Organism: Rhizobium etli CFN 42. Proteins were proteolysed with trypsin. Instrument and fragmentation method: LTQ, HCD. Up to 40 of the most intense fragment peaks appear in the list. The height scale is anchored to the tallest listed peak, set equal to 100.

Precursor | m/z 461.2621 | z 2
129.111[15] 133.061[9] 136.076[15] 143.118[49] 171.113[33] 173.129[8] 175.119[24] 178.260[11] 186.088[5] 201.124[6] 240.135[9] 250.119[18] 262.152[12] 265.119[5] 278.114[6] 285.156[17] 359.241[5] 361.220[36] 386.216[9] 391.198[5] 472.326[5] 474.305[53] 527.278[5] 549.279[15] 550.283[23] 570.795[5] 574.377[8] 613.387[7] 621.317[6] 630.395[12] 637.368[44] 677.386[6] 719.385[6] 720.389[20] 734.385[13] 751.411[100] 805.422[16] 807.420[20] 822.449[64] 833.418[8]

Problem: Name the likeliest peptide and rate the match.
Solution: VANYLVSR (prob. 99%)

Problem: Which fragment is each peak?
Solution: 136.076 [immonium Y], 143.118 [a2+], 171.113 [b2+], 175.119 [y1+], 186.088 [internal AN], 250.119 [internal NY-CO], 262.152 [y2+], 278.114 [internal NY], 285.156 [b3+], 361.220 [y3+], 391.198 [internal NYL], 474.305 [y4+], 637.368 [y5+], 734.385 [y6-NH3+], 751.411 [y6+], 805.422 [y7-NH3+], 822.449 [y7+]

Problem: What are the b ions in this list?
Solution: b2 and b3.

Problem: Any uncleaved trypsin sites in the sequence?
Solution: Zero.